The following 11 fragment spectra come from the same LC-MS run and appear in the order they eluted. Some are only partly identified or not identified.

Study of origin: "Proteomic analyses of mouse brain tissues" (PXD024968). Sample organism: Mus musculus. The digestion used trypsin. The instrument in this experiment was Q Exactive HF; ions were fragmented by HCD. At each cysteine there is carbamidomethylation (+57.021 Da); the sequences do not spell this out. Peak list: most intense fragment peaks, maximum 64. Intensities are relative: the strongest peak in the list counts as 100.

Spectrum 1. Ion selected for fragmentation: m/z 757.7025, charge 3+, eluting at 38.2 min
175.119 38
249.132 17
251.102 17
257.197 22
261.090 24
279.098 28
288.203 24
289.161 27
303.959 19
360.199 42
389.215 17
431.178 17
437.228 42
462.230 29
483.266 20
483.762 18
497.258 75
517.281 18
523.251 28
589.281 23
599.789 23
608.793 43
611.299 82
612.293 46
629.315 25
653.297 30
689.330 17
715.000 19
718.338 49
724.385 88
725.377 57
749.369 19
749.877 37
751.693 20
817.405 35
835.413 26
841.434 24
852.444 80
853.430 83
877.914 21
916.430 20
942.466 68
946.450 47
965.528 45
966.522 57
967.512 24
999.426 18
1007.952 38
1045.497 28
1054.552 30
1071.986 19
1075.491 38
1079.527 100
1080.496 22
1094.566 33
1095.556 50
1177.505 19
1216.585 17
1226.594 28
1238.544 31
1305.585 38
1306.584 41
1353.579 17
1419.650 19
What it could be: {"KKMEGDLNEMEIQ[+0.9840]LNHANR": "55%", "KKMEGDLNEMEIQLN[+0.9840]HANR": "15%"}
The fragments leave the site open.
Observed mass: 2270.086 Da
Fragment annotation (top candidate):
175.119 38 y1+
249.132 17 y4++
251.102 17 ?
257.197 22 b2+
261.090 24 ME internal
279.098 28 ?
288.203 24 ?
289.161 27 y2+
303.959 19 ?
360.199 42 y3+
389.215 17 ?
431.178 17 ?
437.228 42 ?
462.230 29 ?
483.266 20 ?
483.762 18 y8++
497.258 75 y4+
517.281 18 b4+
523.251 28 b9++
589.281 23 ?
599.789 23 ?
608.793 43 ?
611.299 82 y5+
612.293 46 ?
629.315 25 ?
653.297 30 b11++
689.330 17 b6+
715.000 19 y18+++
718.338 49 ?
724.385 88 y6+
725.377 57 ?
749.369 19 ?
749.877 37 ?
751.693 20 p-H2O+++
817.405 35 ?
835.413 26 ?
841.434 24 ?
852.444 80 ?
853.430 83 y7+
877.914 21 y15++
916.430 20 ?
942.466 68 ?
946.450 47 ?
965.528 45 ?
966.522 57 y8+
967.512 24 ?
999.426 18 y17-NH3++
1007.952 38 y17++
1045.497 28 b9+
1054.552 30 ?
1071.986 19 y18++
1075.491 38 ?
1079.527 100 ?
1080.496 22 ?
1094.566 33 ?
1095.556 50 y9+
1177.505 19 ?
1216.585 17 ?
1226.594 28 y10+
1238.544 31 ?
1305.585 38 b11+
1306.584 41 b11+ M+1
1353.579 17 ?
1419.650 19 ?

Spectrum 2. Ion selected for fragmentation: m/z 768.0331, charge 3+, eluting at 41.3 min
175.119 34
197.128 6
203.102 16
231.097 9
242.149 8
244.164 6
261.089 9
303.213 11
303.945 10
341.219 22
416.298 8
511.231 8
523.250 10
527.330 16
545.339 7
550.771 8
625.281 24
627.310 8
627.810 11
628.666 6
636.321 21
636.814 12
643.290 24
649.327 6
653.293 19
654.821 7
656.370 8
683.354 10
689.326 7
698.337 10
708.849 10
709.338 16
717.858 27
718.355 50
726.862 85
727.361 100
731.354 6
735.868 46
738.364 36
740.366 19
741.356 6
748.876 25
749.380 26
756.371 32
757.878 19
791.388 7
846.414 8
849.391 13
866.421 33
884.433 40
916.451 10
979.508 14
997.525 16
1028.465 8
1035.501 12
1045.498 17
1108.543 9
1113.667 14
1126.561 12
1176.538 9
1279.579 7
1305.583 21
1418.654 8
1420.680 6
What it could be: {"KKMEGDLNEMEIQLNH[+15.9949]SNR": "70%"}
Observed mass: 2301.077 Da
Fragment annotation:
175.119 34 y1+
197.128 6 ?
203.102 16 ?
231.097 9 ?
242.149 8 ?
244.164 6 ?
261.089 9 ?
303.213 11 ?
303.945 10 ?
341.219 22 ?
416.298 8 ?
511.231 8 y4-H2O+
523.250 10 b9++
527.330 16 ?
545.339 7 ?
550.771 8 ?
625.281 24 y5-H2O+
627.310 8 ?
627.810 11 ?
628.666 6 ?
636.321 21 ?
636.814 12 ?
643.290 24 y5+
649.327 6 ?
653.293 19 b11++
654.821 7 ?
656.370 8 ?
683.354 10 ?
689.326 7 b6+
698.337 10 ?
708.849 10 ?
709.338 16 ?
717.858 27 ?
718.355 50 ?
726.862 85 ?
727.361 100 ?
731.354 6 ?
735.868 46 ?
738.364 36 y6-H2O+
740.366 19 ?
741.356 6 ?
748.876 25 ?
749.380 26 ?
756.371 32 y6+
757.878 19 ?
791.388 7 ?
846.414 8 ?
849.391 13 ?
866.421 33 y7-H2O+
884.433 40 y7+
916.451 10 b8+
979.508 14 y8-H2O+
997.525 16 y8+
1028.465 8 b9-NH3+
1035.501 12 ?
1045.498 17 b9+
1108.543 9 y9-H2O+
1113.667 14 ?
1126.561 12 y9+
1176.538 9 b10+
1279.579 7 ?
1305.583 21 b11+
1418.654 8 b12+
1420.680 6 ?

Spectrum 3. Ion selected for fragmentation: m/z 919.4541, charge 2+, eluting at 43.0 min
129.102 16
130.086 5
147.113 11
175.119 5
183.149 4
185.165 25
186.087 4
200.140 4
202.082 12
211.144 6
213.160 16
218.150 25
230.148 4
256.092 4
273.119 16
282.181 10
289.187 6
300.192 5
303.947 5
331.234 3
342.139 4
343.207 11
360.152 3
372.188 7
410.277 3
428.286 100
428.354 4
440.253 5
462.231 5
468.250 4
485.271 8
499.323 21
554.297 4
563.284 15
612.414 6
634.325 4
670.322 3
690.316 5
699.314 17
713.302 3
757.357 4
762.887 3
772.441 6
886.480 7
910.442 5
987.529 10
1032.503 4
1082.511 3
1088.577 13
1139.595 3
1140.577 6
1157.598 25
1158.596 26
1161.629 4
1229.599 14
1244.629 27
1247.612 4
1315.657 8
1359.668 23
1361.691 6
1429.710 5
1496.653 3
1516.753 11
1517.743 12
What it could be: {"TKYNTPHDMFDVVAAK selected as M+1": "70%"}
Observed mass: 1836.894 Da (M+1 peak)
Fragment annotation:
129.102 16 y1-H2O+
130.086 5 y1-NH3+
147.113 11 y1+
175.119 5 ?
183.149 4 ?
185.165 25 ?
186.087 4 ?
200.140 4 y2-H2O+
202.082 12 ?
211.144 6 ?
213.160 16 ?
218.150 25 y2+
230.148 4 b2+
256.092 4 ?
273.119 16 ?
282.181 10 ?
289.187 6 y3+
300.192 5 ?
303.947 5 ?
331.234 3 ?
342.139 4 ?
343.207 11 ?
360.152 3 ?
372.188 7 ?
410.277 3 ?
428.286 100 ?
428.354 4 ?
440.253 5 ?
462.231 5 ?
468.250 4 ?
485.271 8 ?
499.323 21 ?
554.297 4 ?
563.284 15 ?
612.414 6 ?
634.325 4 ?
670.322 3 ?
690.316 5 ?
699.314 17 ?
713.302 3 ?
757.357 4 ?
762.887 3 ?
772.441 6 ?
886.480 7 ?
910.442 5 p-NH3++
987.529 10 ?
1032.503 4 ?
1082.511 3 ?
1088.577 13 ?
1139.595 3 ?
1140.577 6 ?
1157.598 25 ?
1158.596 26 ?
1161.629 4 ?
1229.599 14 y11+
1244.629 27 ?
1247.612 4 ?
1315.657 8 ?
1359.668 23 ?
1361.691 6 ?
1429.710 5 ?
1496.653 3 ?
1516.753 11 ?
1517.743 12 ?

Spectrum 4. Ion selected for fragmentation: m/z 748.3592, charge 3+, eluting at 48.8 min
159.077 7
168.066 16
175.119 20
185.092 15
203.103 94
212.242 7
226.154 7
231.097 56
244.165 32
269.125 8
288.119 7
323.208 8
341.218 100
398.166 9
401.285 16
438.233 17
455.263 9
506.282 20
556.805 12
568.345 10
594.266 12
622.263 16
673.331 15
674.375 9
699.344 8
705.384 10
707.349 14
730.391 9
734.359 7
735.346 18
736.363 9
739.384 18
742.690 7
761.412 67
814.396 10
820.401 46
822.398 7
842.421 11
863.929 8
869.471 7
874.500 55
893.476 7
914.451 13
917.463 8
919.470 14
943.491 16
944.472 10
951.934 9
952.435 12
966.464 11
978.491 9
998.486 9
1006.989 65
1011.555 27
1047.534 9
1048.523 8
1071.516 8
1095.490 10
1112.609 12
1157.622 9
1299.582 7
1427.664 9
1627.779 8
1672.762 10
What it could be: {"TEGGATVTVKDDQVFSMNPPK + a sodium ion in place of a proton (+21.982 Da) (site open)": "90%"}
From protein: Myosin-4 (Myh4, Q5SX39); Protein's organism: Mus musculus; Observed mass: 2242.056 Da
Fragment annotation:
159.077 7 ?
168.066 16 ?
175.119 20 ?
185.092 15 ?
203.103 94 a2+
212.242 7 ?
226.154 7 y2-H2O+
231.097 56 b2+
244.165 32 y2+
269.125 8 ?
288.119 7 b3+
323.208 8 y3-H2O+
341.218 100 y3+
398.166 9 b5-H2O+
401.285 16 ?
438.233 17 y4-NH3+
455.263 9 y4+
506.282 20 ?
556.805 12 ?
568.345 10 ?
594.266 12 ?
622.263 16 ?
673.331 15 y6+
674.375 9 ?
699.344 8 b8-H2O+
705.384 10 ?
707.349 14 ?
730.391 9 ?
734.359 7 ?
735.346 18 ?
736.363 9 ?
739.384 18 ?
742.690 7 p-NH3+++
761.412 67 ?
814.396 10 y14++
820.401 46 y7+
822.398 7 ?
842.421 11 ?
863.929 8 y15++
869.471 7 ?
874.500 55 ?
893.476 7 ?
914.451 13 y16++
917.463 8 ?
919.470 14 y8+
943.491 16 ?
944.472 10 ?
951.934 9 b18++
952.435 12 b18++ M+1
966.464 11 ?
978.491 9 y18++
998.486 9 y19-NH3++
1006.989 65 y19++
1011.555 27 ?
1047.534 9 y9+
1048.523 8 ?
1071.516 8 y20++
1095.490 10 ?
1112.609 12 ?
1157.622 9 ?
1299.582 7 y11+
1427.664 9 y12+
1627.779 8 y14+
1672.762 10 ?

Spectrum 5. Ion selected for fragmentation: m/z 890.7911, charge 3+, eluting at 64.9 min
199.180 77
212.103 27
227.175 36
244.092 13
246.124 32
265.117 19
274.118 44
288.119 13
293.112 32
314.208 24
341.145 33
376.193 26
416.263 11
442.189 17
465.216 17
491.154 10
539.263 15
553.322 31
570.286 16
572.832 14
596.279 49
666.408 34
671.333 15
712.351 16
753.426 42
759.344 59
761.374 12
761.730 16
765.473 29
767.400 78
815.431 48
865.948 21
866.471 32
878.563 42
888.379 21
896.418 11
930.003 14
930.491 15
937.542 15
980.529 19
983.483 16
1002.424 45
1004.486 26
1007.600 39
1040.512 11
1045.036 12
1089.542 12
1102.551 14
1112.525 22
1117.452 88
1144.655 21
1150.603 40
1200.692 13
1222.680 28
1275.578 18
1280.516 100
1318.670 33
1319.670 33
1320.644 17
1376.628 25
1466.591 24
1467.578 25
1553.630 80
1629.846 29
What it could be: {"CIVPNEN[+0.9840]KTPGVMDSFLVLHQLR selected as M+2": "45%", "CIVPN[+0.9840]ENKTPGVMDSFLVLHQLR selected as M+2": "40%"}
Observed mass: 2669.351 Da (M+2 peak)
Fragment annotation (top candidate):
199.180 77 ?
212.103 27 ?
227.175 36 ?
244.092 13 ?
246.124 32 a2+
265.117 19 ?
274.118 44 b2+
288.119 13 ?
293.112 32 ?
314.208 24 ?
341.145 33 ?
376.193 26 ?
416.263 11 y3+
442.189 17 ?
465.216 17 ?
491.154 10 ?
539.263 15 ?
553.322 31 y4+
570.286 16 ?
572.832 14 ?
596.279 49 ?
666.408 34 y5+
671.333 15 ?
712.351 16 b13-H2O++
753.426 42 ?
759.344 59 ?
761.374 12 ?
761.730 16 ?
765.473 29 y6+
767.400 78 ?
815.431 48 ?
865.948 21 ?
866.471 32 ?
878.563 42 y7+
888.379 21 ?
896.418 11 ?
930.003 14 ?
930.491 15 ?
937.542 15 ?
980.529 19 ?
983.483 16 ?
1002.424 45 ?
1004.486 26 ?
1007.600 39 ?
1040.512 11 ?
1045.036 12 ?
1089.542 12 ?
1102.551 14 ?
1112.525 22 ?
1117.452 88 ?
1144.655 21 ?
1150.603 40 ?
1200.692 13 ?
1222.680 28 ?
1275.578 18 ?
1280.516 100 ?
1318.670 33 ?
1319.670 33 ?
1320.644 17 ?
1376.628 25 ?
1466.591 24 ?
1467.578 25 ?
1553.630 80 ?
1629.846 29 ?

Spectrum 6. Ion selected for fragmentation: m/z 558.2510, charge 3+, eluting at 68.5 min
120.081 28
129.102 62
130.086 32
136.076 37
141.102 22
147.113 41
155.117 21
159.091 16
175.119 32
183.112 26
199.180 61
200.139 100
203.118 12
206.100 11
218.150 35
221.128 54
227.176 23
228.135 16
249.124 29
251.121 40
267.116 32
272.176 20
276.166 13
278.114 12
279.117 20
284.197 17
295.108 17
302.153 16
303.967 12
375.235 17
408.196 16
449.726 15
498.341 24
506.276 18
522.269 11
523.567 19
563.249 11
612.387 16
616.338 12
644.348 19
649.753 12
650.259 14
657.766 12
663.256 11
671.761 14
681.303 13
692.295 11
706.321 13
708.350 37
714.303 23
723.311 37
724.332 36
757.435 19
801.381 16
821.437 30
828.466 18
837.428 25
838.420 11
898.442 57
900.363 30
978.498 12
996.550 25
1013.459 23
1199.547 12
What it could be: {"NLTEEMAGLDETIAK with a calcium ion in place of two protons (+37.947 Da); the site is not settled": "40%"}
Observed mass: 1671.731 Da
Fragment annotation:
120.081 28 ?
129.102 62 y1-H2O+
130.086 32 y1-NH3+
136.076 37 ?
141.102 22 ?
147.113 41 y1+
155.117 21 ?
159.091 16 ?
175.119 32 ?
183.112 26 ?
199.180 61 ?
200.139 100 a2+
203.118 12 ?
206.100 11 ?
218.150 35 y2+
221.128 54 ?
227.176 23 ?
228.135 16 b2+
249.124 29 ?
251.121 40 ?
267.116 32 ?
272.176 20 ?
276.166 13 ?
278.114 12 ?
279.117 20 ?
284.197 17 ?
295.108 17 ?
302.153 16 ?
303.967 12 ?
375.235 17 ?
408.196 16 ?
449.726 15 ?
498.341 24 ?
506.276 18 ?
522.269 11 ?
523.567 19 ?
563.249 11 ?
612.387 16 ?
616.338 12 ?
644.348 19 ?
649.753 12 ?
650.259 14 ?
657.766 12 ?
663.256 11 ?
671.761 14 ?
681.303 13 ?
692.295 11 ?
706.321 13 ?
708.350 37 ?
714.303 23 y13-H2O++
723.311 37 y13++
724.332 36 ?
757.435 19 ?
801.381 16 ?
821.437 30 ?
828.466 18 ?
837.428 25 ?
838.420 11 ?
898.442 57 ?
900.363 30 ?
978.498 12 ?
996.550 25 ?
1013.459 23 ?
1199.547 12 ?

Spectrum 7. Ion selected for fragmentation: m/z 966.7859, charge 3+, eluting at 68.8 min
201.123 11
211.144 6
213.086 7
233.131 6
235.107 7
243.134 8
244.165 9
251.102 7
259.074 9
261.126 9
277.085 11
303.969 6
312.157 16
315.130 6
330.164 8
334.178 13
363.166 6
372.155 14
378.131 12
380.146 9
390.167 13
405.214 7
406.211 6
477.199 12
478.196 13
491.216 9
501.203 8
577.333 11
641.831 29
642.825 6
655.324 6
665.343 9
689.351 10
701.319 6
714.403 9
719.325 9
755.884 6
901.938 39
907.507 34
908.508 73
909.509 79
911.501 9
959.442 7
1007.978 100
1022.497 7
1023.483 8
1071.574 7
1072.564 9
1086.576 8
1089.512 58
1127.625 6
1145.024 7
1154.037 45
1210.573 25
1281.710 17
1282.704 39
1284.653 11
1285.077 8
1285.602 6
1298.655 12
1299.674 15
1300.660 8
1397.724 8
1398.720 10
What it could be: {"VTEM[+15.9949]LEYPDYELDERYQEGVFVR selected as M+2": "90%"}
From protein: Titin (Ttn, A2ASS6); Protein's organism: Mus musculus; Observed mass: 2897.336 Da (M+2 peak); Order not fixed by the main ion series: V1-T2, Y10-E11, L12-D13, E14-R23
Fragment annotation:
201.123 11 b2+
211.144 6 ?
213.086 7 ?
233.131 6 ?
235.107 7 ?
243.134 8 ?
244.165 9 ?
251.102 7 ?
259.074 9 ?
261.126 9 ?
277.085 11 ?
303.969 6 ?
312.157 16 b3-H2O+
315.130 6 QEG internal
330.164 8 b3+
334.178 13 ?
363.166 6 ?
372.155 14 EM[+15.9949]L-H2O internal
378.131 12 TEM[+15.9949] internal
380.146 9 ?
390.167 13 EM[+15.9949]L internal
405.214 7 ?
406.211 6 ?
477.199 12 b4+
478.196 13 YQEG internal
491.216 9 TEM[+15.9949]L internal
501.203 8 ?
577.333 11 ?
641.831 29 y10++
642.825 6 ?
655.324 6 ?
665.343 9 ?
689.351 10 y6-NH3+
701.319 6 b6-H2O+
714.403 9 ?
719.325 9 b6+
755.884 6 y12++
901.938 39 y14++
907.507 34 ?
908.508 73 ?
909.509 79 ?
911.501 9 ?
959.442 7 y15++
1007.978 100 y16++
1022.497 7 ?
1023.483 8 ?
1071.574 7 ?
1072.564 9 ?
1086.576 8 ?
1089.512 58 y17++
1127.625 6 ?
1145.024 7 y18-H2O++
1154.037 45 y18++
1210.573 25 y19++
1281.710 17 ?
1282.704 39 ?
1284.653 11 ?
1285.077 8 ?
1285.602 6 ?
1298.655 12 ?
1299.674 15 ?
1300.660 8 ?
1397.724 8 ?
1398.720 10 ?

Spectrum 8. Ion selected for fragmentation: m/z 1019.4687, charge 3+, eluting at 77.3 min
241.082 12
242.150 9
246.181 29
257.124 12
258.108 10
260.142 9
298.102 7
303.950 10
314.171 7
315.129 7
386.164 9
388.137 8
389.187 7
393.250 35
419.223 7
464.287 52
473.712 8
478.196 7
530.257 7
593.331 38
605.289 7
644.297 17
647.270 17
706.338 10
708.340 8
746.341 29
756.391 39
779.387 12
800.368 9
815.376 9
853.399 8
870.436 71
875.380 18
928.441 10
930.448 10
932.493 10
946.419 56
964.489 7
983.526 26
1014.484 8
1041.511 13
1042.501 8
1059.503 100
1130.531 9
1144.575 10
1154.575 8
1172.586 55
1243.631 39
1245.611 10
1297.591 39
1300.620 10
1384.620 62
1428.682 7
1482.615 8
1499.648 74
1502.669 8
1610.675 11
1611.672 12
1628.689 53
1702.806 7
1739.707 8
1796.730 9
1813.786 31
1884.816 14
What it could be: {"MKEEEVEALLAGQEDSN[-17.0265]GCINYEAFVK": "75%"}
Observed mass: 3055.384 Da
Fragment annotation:
241.082 12 ?
242.150 9 LAG internal
246.181 29 y2+
257.124 12 AGQ internal
258.108 10 QE internal
260.142 9 b2+
298.102 7 ?
303.950 10 ?
314.171 7 EAL internal
315.129 7 b5-H2O++
386.164 9 ?
388.137 8 EEE internal
389.187 7 b3+
393.250 35 y3+
419.223 7 ?
464.287 52 y4+
473.712 8 b8++
478.196 7 NYEA internal
530.257 7 b9++
593.331 38 y5+
605.289 7 ?
644.297 17 ?
647.270 17 b5+
706.338 10 b13-NH3++
708.340 8 ?
746.341 29 b6+
756.391 39 y6+
779.387 12 b14++
800.368 9 ?
815.376 9 ?
853.399 8 y7-NH3+
870.436 71 y7+
875.380 18 b7+
928.441 10 ?
930.448 10 ?
932.493 10 ?
946.419 56 b8+
964.489 7 ?
983.526 26 y8+
1014.484 8 ?
1041.511 13 ?
1042.501 8 ?
1059.503 100 b9+
1130.531 9 ?
1144.575 10 ?
1154.575 8 b10-H2O+
1172.586 55 b10+
1243.631 39 b11+
1245.611 10 ?
1297.591 39 y11+
1300.620 10 ?
1384.620 62 y12+
1428.682 7 ?
1482.615 8 y13-NH3+
1499.648 74 y13+
1502.669 8 ?
1610.675 11 y14-H2O+
1611.672 12 y14-NH3+
1628.689 53 y14+
1702.806 7 ?
1739.707 8 y15-NH3+
1796.730 9 y16-NH3+
1813.786 31 y16+
1884.816 14 y17+

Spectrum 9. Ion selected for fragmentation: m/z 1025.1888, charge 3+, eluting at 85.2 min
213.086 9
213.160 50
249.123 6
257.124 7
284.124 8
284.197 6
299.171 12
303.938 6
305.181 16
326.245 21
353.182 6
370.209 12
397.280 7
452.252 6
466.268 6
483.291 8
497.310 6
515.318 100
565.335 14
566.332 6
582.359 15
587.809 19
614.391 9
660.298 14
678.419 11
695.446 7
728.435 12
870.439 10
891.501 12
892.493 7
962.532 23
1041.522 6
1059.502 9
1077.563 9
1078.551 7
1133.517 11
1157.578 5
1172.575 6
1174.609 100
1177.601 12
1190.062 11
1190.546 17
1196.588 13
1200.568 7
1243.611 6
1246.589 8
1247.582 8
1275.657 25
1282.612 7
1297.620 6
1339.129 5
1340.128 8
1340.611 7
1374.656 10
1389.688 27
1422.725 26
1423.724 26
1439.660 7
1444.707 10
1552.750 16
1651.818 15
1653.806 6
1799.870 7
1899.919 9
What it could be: {"LVIANALIEDEGEYVFTPDAYNVPLSAK, carrying a sodium ion in place of a proton (+21.982 Da) at an undetermined site": "90%"}
From protein: Myosin-binding protein C, slow-type (Mybpc1, A0A571BEN1); Protein's organism: Mus musculus; Observed mass: 3072.545 Da
Fragment annotation:
213.086 9 PD internal
213.160 50 b2+
249.123 6 FT internal
257.124 7 ANA internal
284.124 8 PDA internal
284.197 6 VIA internal
299.171 12 IAN internal
303.938 6 ?
305.181 16 y3+
326.245 21 b3+
353.182 6 ?
370.209 12 IANA internal
397.280 7 b4+
452.252 6 ?
466.268 6 ?
483.291 8 ?
497.310 6 y5-H2O+
515.318 100 y5+
565.335 14 b6-NH3+
566.332 6 ?
582.359 15 b6+
587.809 19 y11++
614.391 9 y6+
660.298 14 PDAYNV internal
678.419 11 b7-NH3+
695.446 7 b7+
728.435 12 y7+
870.439 10 ?
891.501 12 y8+
892.493 7 ?
962.532 23 y9+
1041.522 6 ?
1059.502 9 ?
1077.563 9 y10+
1078.551 7 ?
1133.517 11 y20++
1157.578 5 y11-NH3+
1172.575 6 ?
1174.609 100 y11+
1177.601 12 ?
1190.062 11 y21++
1190.546 17 ?
1196.588 13 ?
1200.568 7 ?
1243.611 6 b12-NH3+
1246.589 8 y22++
1247.582 8 ?
1275.657 25 y12+
1282.612 7 ?
1297.620 6 ?
1339.129 5 y24++
1340.128 8 ?
1340.611 7 ?
1374.656 10 y25++
1389.688 27 b13+
1422.725 26 y13+
1423.724 26 y13+ M+1
1439.660 7 ?
1444.707 10 ?
1552.750 16 b14+
1651.818 15 b15+
1653.806 6 ?
1799.870 7 ?
1899.919 9 b17+

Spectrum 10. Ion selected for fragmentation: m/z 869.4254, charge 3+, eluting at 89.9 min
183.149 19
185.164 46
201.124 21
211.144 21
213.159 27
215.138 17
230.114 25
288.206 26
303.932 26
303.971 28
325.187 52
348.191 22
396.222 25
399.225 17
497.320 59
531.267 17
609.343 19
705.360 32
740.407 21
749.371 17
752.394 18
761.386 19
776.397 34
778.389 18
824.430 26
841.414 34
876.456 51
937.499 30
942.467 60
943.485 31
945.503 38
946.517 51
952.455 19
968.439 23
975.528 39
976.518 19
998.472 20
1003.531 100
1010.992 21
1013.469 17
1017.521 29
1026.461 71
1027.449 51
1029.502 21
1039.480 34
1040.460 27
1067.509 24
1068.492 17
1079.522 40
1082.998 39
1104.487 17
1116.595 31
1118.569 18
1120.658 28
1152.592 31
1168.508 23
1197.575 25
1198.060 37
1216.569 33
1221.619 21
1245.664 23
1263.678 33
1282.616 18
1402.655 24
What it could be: {"VLTQIGTSIQDFLEAEDDLSSFR plus a sodium ion in place of a proton (+21.982 Da), site not determined": "40%"}
Observed mass: 2605.254 Da
Fragment annotation:
183.149 19 ?
185.164 46 a2+
201.124 21 ?
211.144 21 ?
213.159 27 b2+
215.138 17 ?
230.114 25 ?
288.206 26 ?
303.932 26 ?
303.971 28 ?
325.187 52 ?
348.191 22 ?
396.222 25 ?
399.225 17 ?
497.320 59 ?
531.267 17 ?
609.343 19 y5+
705.360 32 ?
740.407 21 ?
749.371 17 ?
752.394 18 ?
761.386 19 ?
776.397 34 ?
778.389 18 ?
824.430 26 ?
841.414 34 ?
876.456 51 ?
937.499 30 ?
942.467 60 ?
943.485 31 ?
945.503 38 ?
946.517 51 ?
952.455 19 ?
968.439 23 y8+
975.528 39 ?
976.518 19 ?
998.472 20 ?
1003.531 100 ?
1010.992 21 ?
1013.469 17 ?
1017.521 29 ?
1026.461 71 y18++
1027.449 51 ?
1029.502 21 ?
1039.480 34 y9+
1040.460 27 ?
1067.509 24 ?
1068.492 17 ?
1079.522 40 ?
1082.998 39 y19++
1104.487 17 ?
1116.595 31 ?
1118.569 18 ?
1120.658 28 ?
1152.592 31 ?
1168.508 23 y10+
1197.575 25 y21++
1198.060 37 ?
1216.569 33 ?
1221.619 21 ?
1245.664 23 ?
1263.678 33 ?
1282.616 18 ?
1402.655 24 ?

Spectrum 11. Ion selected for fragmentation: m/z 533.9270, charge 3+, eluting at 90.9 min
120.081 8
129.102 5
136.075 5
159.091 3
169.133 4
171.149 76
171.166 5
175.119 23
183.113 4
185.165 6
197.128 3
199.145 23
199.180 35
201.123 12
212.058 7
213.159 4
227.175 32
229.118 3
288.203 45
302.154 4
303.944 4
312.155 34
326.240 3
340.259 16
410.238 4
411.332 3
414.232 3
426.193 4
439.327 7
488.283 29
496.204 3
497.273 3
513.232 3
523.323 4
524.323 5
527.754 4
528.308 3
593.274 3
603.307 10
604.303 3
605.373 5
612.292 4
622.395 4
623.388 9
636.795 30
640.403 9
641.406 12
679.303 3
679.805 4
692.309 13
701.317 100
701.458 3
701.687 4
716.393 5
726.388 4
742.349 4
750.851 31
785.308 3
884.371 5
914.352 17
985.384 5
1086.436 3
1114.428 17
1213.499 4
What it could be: no peptide assigned
Observed mass: 1598.759 Da